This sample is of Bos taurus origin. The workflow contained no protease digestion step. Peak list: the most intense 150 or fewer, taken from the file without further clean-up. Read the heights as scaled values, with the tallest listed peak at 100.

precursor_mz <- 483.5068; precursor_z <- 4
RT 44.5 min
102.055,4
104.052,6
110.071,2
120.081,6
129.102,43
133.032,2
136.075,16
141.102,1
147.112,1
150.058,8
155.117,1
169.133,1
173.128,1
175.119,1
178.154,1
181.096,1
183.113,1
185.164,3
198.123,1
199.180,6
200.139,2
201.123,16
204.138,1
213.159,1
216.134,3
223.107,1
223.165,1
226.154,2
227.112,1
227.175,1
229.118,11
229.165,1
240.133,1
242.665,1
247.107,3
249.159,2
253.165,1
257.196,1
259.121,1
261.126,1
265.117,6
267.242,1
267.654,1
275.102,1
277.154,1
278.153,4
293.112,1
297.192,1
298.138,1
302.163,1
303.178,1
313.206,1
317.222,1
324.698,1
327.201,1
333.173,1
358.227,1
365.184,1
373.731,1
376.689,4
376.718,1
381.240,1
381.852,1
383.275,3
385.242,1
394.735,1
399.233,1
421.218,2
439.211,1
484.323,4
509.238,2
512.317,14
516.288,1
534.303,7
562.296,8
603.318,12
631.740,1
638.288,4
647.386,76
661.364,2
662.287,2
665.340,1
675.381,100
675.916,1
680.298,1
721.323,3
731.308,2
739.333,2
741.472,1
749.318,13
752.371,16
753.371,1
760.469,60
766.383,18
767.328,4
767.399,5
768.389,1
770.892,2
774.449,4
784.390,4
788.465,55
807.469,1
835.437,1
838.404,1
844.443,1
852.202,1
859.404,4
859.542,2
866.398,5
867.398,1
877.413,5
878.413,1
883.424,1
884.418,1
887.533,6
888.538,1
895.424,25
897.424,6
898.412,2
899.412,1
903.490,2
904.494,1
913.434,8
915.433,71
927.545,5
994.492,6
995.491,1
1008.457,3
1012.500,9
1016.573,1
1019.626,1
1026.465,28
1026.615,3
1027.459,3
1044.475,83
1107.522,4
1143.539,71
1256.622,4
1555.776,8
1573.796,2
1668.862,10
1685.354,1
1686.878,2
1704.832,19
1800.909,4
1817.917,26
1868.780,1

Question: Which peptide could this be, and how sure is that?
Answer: LIREYIVEYSRSGSKM - 99%

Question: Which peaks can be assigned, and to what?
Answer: {"102.055": "imm(E)", "104.052": "imm(M)", "136.075": "imm(Y)", "150.058": "y1+", "185.164": "int(IV-CO)", "198.123": "int(SK-H2O)", "199.180": "a2+", "201.123": "int(VE-CO)", "213.159": "int(IV)", "216.134": "int(SK)", "227.175": "b2+", "229.118": "int(VE)", "249.159": "int(YI-CO)", "261.126": "y2-NH3+", "265.117": "int(EY-CO)", "275.102": "int(EY-H2O)", "277.154": "int(YI)", "278.153": "y2+", "293.112": "int(EY)", "333.173": "y6++", "365.184": "y3+", "376.689": "y7++", "381.852": "y10+++", "383.275": "b3+", "394.735": "b6++", "399.233": "int(IRE)", "484.323": "a4+", "509.238": "y5+", "512.317": "b4+", "562.296": "int(IREY)", "647.386": "a5+", "665.340": "y6+", "675.381": "b5+", "752.371": "y7+", "753.371": "y7+ isotope", "760.469": "a6+", "788.465": "b6+", "859.542": "a7+", "887.533": "b7+", "888.538": "b7+ isotope", "897.424": "y8-H2O+", "898.412": "y8-NH3+", "899.412": "y8-NH3+ isotope", "915.433": "y8+", "1016.573": "b8+", "1026.465": "y9-H2O+", "1044.475": "y9+", "1143.539": "y10+", "1256.622": "y11+", "1704.832": "y14+", "1817.917": "y15+"}